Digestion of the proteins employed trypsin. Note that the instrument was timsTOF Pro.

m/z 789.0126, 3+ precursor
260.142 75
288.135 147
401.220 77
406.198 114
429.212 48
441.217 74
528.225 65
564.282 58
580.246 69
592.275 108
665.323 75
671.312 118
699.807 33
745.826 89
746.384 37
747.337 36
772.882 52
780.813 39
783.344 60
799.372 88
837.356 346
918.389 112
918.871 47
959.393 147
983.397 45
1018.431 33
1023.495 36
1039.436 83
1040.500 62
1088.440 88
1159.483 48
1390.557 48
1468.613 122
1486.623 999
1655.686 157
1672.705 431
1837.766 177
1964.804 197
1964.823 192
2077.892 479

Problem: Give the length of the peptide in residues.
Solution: It contains 18 residues.

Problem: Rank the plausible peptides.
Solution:
1) TWIEYWPTEAEC[+57.0215]QTEEHR (0.99)

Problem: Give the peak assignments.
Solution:
1486.62	y(12)+
2077.89	y(16)+
1672.71	y(13)+
1964.80	y(15)+
1655.69	y(13)-NH3+
288.14	b(2)+
959.39	y(7)+
1468.61	y(12)-H2O+
671.31	y(5)+
406.20	internal-IEY
918.39	y(14)++
592.28	internal-WIEY
1088.44	y(8)+
799.37	y(6)+
401.22	b(3)+
260.14	a(2)+
441.22	y(3)+
580.25	y(9)++
783.34	precursor-NH3+++
429.21	internal-WIE
1159.48	y(9)+

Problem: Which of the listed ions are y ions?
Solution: y3, y5, y6, y7, y8, y9, y12, y13, y14, y15 and y16.